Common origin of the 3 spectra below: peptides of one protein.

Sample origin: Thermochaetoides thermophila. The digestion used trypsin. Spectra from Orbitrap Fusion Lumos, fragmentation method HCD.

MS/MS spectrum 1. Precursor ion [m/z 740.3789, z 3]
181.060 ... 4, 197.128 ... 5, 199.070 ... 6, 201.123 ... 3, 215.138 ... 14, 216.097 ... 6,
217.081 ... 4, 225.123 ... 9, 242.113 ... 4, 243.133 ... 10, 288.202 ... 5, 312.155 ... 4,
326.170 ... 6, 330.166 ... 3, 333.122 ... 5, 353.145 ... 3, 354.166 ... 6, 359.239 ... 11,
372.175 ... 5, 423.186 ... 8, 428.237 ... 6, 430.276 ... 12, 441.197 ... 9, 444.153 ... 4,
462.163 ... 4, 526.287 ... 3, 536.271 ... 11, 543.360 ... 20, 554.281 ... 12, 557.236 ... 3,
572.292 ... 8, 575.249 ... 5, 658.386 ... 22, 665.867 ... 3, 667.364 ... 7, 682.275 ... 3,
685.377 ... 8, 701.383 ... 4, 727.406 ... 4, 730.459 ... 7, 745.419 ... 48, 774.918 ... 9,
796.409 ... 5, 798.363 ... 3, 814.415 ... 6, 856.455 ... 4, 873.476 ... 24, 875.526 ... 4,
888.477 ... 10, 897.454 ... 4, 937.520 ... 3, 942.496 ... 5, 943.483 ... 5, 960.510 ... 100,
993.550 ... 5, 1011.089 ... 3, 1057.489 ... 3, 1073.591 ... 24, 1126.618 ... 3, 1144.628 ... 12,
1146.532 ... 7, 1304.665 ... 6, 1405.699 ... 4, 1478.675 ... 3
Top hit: ELESLLETC(+57.02)AISQSDLAALR
Est. probability: 99%
Ion assignments: 960.510 [y9], 745.419 [y7], 873.476 [y8], 1073.591 [y10], 658.386 [y6], 543.360 [y5], 215.138 [a2], 1144.628 [y11], 430.276 [y4], 554.281 [b5-H2O], 359.239 [y3], 243.133 [b2], 441.197 [b4-H2O], 225.123 [b2-H2O], 572.292 [b5], 685.377 [b6], 1146.532 [b10], 667.364 [b6-H2O], 814.415 [b7], 1304.665 [y12], 354.166 [b3-H2O], 216.097 [internal SQ], 199.070 [internal ES-H2O], 428.237 [y8-H2O 2+], 372.175 [b3], 943.483 [y9-NH3], 796.409 [b7-H2O], 942.496 [y9-H2O], 333.122 [internal TC(+57.02)A], 288.202 [y2], 856.455 [y8-NH3], 897.454 [b8-H2O], 1405.699 [y13], 312.155 [internal LES-H2O], 217.081 [internal ES], 462.163 [internal ETC(+57.02)A], 727.406 [y7-H2O], 330.166 [internal LES], 1126.618 [y11-H2O], 201.123 [internal SL], 1057.489 [b9-H2O]

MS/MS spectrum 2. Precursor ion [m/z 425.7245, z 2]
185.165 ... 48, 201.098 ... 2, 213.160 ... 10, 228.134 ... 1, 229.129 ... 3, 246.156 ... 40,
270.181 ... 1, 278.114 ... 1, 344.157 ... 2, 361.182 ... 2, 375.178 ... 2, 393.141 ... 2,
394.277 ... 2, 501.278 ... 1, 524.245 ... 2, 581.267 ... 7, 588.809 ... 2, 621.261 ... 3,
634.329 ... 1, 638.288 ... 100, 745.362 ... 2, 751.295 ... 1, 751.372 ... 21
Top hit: VLGGYDAR
Est. probability: 99%
Ion assignments: 638.288 [y6], 185.165 [a2], 246.156 [y2], 751.372 [y7], 213.160 [b2], 581.267 [y5], 621.261 [y6-NH3], 229.129 [y2-NH3], 361.182 [y3], 393.141 [internal GGYD], 344.157 [y3-NH3], 524.245 [y4], 278.114 [internal GGY], 270.181 [b3], 228.134 [internal LGG]

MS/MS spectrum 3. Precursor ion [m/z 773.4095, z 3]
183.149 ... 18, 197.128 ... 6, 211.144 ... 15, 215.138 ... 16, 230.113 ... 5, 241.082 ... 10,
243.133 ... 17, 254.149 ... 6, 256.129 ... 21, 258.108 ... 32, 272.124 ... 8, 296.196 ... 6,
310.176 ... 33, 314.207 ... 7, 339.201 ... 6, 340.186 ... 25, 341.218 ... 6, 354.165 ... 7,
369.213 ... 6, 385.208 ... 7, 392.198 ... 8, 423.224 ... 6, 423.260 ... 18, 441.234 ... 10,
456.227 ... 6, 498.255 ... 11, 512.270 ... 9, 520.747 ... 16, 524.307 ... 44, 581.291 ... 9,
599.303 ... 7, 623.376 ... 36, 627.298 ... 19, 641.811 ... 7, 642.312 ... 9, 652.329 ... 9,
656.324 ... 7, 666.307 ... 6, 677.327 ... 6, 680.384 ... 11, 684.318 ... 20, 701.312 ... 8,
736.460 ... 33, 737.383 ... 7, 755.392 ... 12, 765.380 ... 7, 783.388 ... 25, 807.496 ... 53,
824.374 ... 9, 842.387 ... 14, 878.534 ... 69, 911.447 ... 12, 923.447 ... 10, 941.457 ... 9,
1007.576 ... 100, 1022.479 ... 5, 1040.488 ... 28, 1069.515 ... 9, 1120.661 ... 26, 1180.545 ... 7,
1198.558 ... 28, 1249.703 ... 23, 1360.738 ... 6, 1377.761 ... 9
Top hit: SAPIETADGVQEIEAALVTLYK
Est. probability: 99%
Ion assignments: 1007.576 [y9], 878.534 [y8], 807.496 [y7], 524.307 [y4], 623.376 [y5], 736.460 [y6], 310.176 [y2], 258.108 [internal QE], 1198.558 [b12], 1120.661 [y10], 340.186 [internal PIE], 1249.703 [y11], 256.129 [b3], 627.298 [internal PIETAD], 183.149 [internal PI-CO], 423.260 [y3], 243.133 [internal IE], 215.138 [internal TL], 211.144 [internal PI], 842.387 [b9], 680.384 [y12-H2O 2+], 498.255 [b5], 923.447 [b10-H2O], 441.234 [internal PIET], 941.457 [b10], 1069.515 [b11], 512.270 [internal PIETA], 1377.761 [y12], 581.291 [b6-H2O], 824.374 [b9-H2O], 652.329 [b7-H2O], 272.124 [internal DGV], 314.207 [internal LVT], 599.303 [b6], 1180.545 [b12-H2O], 385.208 [internal IEAA], 369.213 [b4], 197.128 [internal TL-H2O], 296.196 [internal LVT-H2O], 341.218 [a4], 1360.738 [y12-NH3], 230.113 [internal QE-CO]

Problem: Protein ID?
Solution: Putative exocyst complex component sec3 protein (CTHT_0043330, G0S8T7, Chaetomium thermophilum).

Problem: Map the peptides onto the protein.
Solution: ELESLLETCAISQSDLAALR (732-751), SAPIETADGVQEIEAALVTLYK (752-773), VLGGYDAR (1327-1334).

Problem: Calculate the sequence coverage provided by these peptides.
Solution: They cover 3% of the protein, 50 of its 1438 residues.